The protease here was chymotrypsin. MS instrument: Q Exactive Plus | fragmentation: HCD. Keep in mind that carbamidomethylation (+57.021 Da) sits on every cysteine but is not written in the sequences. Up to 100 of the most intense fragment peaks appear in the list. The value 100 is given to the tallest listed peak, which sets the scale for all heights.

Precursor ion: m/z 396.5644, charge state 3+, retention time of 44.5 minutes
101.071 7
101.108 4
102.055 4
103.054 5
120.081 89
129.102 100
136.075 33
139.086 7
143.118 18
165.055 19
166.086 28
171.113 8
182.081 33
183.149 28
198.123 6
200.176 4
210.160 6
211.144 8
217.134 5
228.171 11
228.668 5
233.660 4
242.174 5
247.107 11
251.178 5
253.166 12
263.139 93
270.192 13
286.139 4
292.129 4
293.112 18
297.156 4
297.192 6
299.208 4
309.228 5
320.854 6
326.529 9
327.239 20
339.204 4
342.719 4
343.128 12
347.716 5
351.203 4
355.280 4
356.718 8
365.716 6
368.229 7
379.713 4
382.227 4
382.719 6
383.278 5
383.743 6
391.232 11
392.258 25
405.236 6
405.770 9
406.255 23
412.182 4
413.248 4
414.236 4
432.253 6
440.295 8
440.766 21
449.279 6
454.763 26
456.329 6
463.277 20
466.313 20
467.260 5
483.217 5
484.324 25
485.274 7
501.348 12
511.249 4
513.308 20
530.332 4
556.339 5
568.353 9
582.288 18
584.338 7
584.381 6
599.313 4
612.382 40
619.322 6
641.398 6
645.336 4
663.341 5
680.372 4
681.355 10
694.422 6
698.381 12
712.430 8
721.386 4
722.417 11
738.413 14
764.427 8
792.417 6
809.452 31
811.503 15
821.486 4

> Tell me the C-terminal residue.
F, phenylalanine.

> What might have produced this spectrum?
KVVGEKAVNPF, very strong

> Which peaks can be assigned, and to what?
a1: 101.108
Imm-E: 102.055
Imm-F: 120.081
y1: 166.086
a2: 200.176
b2-H2O: 210.160
b2-NH3: 211.144
b2: 228.171
y2: 263.139
int(VGE): 286.139
int(KAV): 299.208
b3-H2O: 309.228
b3: 327.239
b7-H2O(2+): 347.716
b7(2+): 356.718
b8(2+): 406.255
int(KAVN): 413.248
int(VGEK): 414.236
b9-NH3(2+): 454.763
b9(2+): 463.277
b5: 513.308
b6: 641.398
b7-H2O: 694.422
b7: 712.430
b8: 811.503